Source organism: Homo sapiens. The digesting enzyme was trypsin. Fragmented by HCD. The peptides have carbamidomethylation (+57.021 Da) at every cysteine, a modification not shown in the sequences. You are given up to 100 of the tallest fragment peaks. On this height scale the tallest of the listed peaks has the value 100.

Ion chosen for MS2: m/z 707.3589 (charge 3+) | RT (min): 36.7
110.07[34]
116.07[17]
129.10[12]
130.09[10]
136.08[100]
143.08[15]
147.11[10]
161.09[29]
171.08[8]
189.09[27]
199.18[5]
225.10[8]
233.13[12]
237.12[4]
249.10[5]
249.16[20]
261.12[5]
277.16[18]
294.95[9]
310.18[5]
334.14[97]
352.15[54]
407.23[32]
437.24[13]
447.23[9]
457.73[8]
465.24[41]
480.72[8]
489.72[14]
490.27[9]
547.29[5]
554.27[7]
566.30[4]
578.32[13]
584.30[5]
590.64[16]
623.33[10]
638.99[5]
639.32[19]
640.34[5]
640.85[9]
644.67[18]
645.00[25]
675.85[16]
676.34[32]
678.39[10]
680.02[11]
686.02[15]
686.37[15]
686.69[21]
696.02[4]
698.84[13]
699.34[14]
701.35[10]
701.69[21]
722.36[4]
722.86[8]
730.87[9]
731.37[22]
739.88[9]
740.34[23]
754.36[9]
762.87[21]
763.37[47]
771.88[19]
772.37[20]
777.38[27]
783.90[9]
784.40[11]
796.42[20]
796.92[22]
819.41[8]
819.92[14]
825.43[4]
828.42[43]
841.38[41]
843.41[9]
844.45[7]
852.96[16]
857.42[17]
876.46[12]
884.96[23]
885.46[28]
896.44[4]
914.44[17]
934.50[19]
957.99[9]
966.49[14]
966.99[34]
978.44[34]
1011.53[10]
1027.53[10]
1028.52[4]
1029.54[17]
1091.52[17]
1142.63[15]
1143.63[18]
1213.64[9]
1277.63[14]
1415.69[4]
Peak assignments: 147.11 y1 +K | 310.18 y2 +Y | 407.23 y3 +P | 554.27 y4 +M(ox) | 740.34 y6 +GE | 841.38 y7 +T | 978.44 y8 +H | 489.72 y8^2+ | 1091.52 y9 +I | 1277.63 y11 +SV | 639.32 y11^2+ | 771.88 y13^2+ +QH | 828.42 y14^2+ +I | 884.96 y15^2+ +L | 966.49 y16^2+ +Y | 644.67 y16^3+ | 189.09 b2 +ST | 352.15 b3 +Y | 465.24 b4 +L | 578.32 b5 +I | 1029.54 b9 | 1142.63 b10 +I | 640.34 b11^2+ +H | 783.90 b14^2+ +TGE | 857.42 b15^2+ +M(ox) | 129.10 y1-H2O | 130.09 y1-NH3 | 777.38 y7-CH4SO | 914.44 y8-CH4SO | 457.73 y8-CH4SO^2+ | 480.72 y8-H2O^2+ | 1027.53 y9-CH4SO | 698.84 y12-H2O^2+ | 699.34 y12-NH3^2+ | 739.88 y13-CH4SO^2+ | 762.87 y13-H2O^2+ | 763.37 y13-NH3^2+ | 796.42 y14-CH4SO^2+ | 819.41 y14-H2O^2+ | 852.96 y15-CH4SO^2+ | 876.46 y15-NH3^2+ | 934.50 y16-CH4SO^2+ | 957.99 y16-NH3^2+ | 171.08 b2-H2O | 334.14 b3-H2O | 447.23 b4-H2O | 825.43 b7-H2O | 1011.53 b9-H2O | 161.09 a2 | 437.24 a4 | 686.02 prec-CH4SO^3+ | 701.35 prec-H2O^3+ | 701.69 prec-NH3^3+ | 225.10 int. HS | 233.13 int. PY-CO | 249.16 int. YL-CO | 261.12 int. PY | 277.16 int. YL | 110.07 imm. H | 136.08 imm. Y | 645.00 y16^3+ M+1 | 772.37 y13^2+ M+1 | 784.40 b14^2+ M+1 | 796.92 y14-CH4SO^2+ M+1 | 819.92 y14-H2O^2+ M+1 | 885.46 y15^2+ M+1 | 1143.63 b10 M+1
Best candidate: STYLIQHSVIHTGEM(ox)PYK
Confidence in the match: 99%
Alternative assignments: -
Modifications: oxidation on M15
Order not shown by the fragments: S1-T2, Q6-H7, S8-V9, G13-E14